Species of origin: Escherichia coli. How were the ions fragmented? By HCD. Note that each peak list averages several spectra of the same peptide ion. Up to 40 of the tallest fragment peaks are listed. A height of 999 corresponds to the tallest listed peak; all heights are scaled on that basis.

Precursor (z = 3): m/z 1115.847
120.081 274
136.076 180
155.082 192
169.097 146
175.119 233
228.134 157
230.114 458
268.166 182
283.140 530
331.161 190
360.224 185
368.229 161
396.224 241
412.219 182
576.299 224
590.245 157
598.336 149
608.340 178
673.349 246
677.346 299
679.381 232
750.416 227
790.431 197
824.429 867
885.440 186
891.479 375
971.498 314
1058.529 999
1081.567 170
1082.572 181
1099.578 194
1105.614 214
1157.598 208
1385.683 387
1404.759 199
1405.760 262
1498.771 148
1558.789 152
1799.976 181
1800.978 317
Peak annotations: {"y1": 175.119, "y4": 598.336, "y6": 824.429, "y7": 971.498, "y8": 1058.529, "y9": 1157.598, "b5-NH3": 590.245, "F immonium": 120.081, "Y immonium": 136.076}
Top hit: QSDLYMQC(cam)LASC(cam)EFLINN(deam)VSFPEYFIR
Match probability: 0.20
Other contenders: QSDLYMQC(cam)LASC(cam)EFLIN(deam)NVSFPEYFIR [0.20]; QSDLYMQ(deam)C(cam)LASC(cam)EFLINNVSFPEYFIR [0.10]; other [0.50]